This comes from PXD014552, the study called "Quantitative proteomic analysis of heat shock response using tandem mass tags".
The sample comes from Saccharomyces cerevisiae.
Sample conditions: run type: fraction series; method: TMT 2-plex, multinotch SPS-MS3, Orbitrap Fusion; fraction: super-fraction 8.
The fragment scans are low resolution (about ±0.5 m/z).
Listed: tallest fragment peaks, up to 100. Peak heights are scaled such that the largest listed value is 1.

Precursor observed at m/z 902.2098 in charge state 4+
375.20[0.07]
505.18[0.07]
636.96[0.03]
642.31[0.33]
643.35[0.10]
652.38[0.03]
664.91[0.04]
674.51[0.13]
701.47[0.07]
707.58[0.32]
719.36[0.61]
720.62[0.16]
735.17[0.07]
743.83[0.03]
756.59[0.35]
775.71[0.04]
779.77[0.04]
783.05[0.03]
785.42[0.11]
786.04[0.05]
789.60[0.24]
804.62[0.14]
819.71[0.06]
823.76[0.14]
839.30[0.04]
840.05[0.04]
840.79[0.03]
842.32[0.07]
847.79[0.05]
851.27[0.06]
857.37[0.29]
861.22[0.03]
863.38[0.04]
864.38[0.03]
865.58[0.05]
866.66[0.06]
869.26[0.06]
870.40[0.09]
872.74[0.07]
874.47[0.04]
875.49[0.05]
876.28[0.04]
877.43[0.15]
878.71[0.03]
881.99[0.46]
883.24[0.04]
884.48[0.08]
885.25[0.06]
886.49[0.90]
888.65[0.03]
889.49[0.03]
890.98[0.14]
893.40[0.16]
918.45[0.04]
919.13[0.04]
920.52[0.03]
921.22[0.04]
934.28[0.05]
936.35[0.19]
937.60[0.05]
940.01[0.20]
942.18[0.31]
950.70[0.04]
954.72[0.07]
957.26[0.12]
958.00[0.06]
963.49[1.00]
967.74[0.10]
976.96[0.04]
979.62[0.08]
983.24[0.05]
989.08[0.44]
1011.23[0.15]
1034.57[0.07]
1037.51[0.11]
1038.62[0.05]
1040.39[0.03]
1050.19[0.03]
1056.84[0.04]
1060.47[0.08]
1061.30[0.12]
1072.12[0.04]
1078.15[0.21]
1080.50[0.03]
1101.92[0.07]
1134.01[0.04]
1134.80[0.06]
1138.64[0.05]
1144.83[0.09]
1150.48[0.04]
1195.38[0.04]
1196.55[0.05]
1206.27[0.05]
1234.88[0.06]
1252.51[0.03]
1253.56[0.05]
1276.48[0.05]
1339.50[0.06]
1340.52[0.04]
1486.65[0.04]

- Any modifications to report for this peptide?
  Yes. The peptide carries the following: a TMT 6/10/11-plex tag on the N-terminus, carbamidomethylation on C1, a TMT 6/10/11-plex tag on K7, oxidation on M15 and oxidation on M21.

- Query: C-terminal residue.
  It is arginine (R).

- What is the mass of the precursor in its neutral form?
  Take the m/z, subtract 1.00728, multiply what remains by 4, and you get 3604.810 Da.

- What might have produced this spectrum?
  [+229.1629]-C[+57.0215]DVDVRK[+229.1629]ELYGNIVM[+15.9949]SGGTTM[+15.9949]FPGIAER
Match confidence: 99%

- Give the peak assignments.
  375.20 y3; 505.18 b2; 642.31 y6; 643.35 y6+i; 707.58 b14(3+); 719.36 b4; 743.83 y14(2+); 756.59 b15(3+); 789.60 y7; 804.62 b17(3+); 823.76 b18(3+); 857.37 b19(3+); 890.98 b20(3+); 918.45 y8-18; 936.35 y8; 940.01 b21(3+); 963.49 y24(3+); 989.08 b22(3+); 1011.23 b13(2+); 1037.51 y9; 1038.62 y9+i; 1078.15 b25(3+); 1138.64 y10; 1144.83 b27(3+); 1206.27 b17(2+); 1252.51 y12; 1339.50 y13; 1340.52 y13+i; 1486.65 y14

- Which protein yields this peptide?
  Actin (ACT1, P60010), residues 285 to 312.

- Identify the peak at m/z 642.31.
  m/z 642.31: y6, the last 6 residues (PGIAER), charge 1+.

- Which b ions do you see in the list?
  b2, b4, b13, b14, b15, b17, b18, b19, b20, b21, b22, b25 and b27.

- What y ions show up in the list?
  y3, y6, y7, y8, y9, y10, y12, y13, y14 and y24.